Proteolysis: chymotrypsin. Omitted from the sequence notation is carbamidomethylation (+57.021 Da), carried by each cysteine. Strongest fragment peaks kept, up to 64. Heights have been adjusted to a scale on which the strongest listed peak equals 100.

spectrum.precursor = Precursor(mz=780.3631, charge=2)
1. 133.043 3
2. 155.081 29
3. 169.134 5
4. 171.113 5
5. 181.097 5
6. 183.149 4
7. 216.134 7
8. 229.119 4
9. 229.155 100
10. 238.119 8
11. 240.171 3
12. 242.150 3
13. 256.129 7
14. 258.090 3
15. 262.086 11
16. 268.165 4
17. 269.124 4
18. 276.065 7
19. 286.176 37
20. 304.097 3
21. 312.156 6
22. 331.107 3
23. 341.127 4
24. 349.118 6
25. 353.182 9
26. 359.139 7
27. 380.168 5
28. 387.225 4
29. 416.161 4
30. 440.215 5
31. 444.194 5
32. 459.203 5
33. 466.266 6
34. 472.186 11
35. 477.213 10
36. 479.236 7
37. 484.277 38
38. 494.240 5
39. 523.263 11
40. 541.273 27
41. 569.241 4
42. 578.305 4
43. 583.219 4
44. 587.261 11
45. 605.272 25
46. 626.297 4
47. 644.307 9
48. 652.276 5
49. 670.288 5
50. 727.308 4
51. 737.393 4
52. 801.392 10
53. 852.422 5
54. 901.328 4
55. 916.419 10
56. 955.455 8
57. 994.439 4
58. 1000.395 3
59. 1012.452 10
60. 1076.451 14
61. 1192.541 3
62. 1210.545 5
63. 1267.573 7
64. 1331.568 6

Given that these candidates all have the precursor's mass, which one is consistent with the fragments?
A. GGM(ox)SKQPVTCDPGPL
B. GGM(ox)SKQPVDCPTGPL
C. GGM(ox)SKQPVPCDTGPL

Best fit: B
Matched b and y ions stand at 9 for A, 15 for B and 11 for C.

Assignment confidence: 99%
Ions assigned:
229.16 y2+
286.18 y3+
387.23 y4+
484.28 y5+
644.31 y6+
955.46 y9+
262.09 b3+
349.12 b4+
477.21 b5+
605.27 b6+
801.39 b8+
916.42 b9+
1076.45 b10+
587.26 b11++
1331.57 b13+
268.17 y3-H2O+
466.27 y5-H2O+
626.30 y6-H2O+
331.11 b4-H2O+
459.20 b5-H2O+
541.27 b6-CH4SO+
737.39 b8-CH4SO+
852.42 b9-CH4SO+
1012.45 b10-CH4SO+
1210.55 b12-CH4SO+
1267.57 b13-CH4SO+
155.08 int(GP)
216.13 int(SK)
238.12 int(PTG-H2O)
256.13 int(PTG)
258.09 int(CP)
276.07 int(DC)
312.16 int(PVD)
341.13 int(CPT-H2O)
353.18 int(PTGP)
359.14 int(CPT)
416.16 int(CPTG)
440.22 int(QPVD)
472.19 int(PVDC)
569.24 int(PVDCP)
670.29 int(PVDCPT)
133.04 immonium C(cam)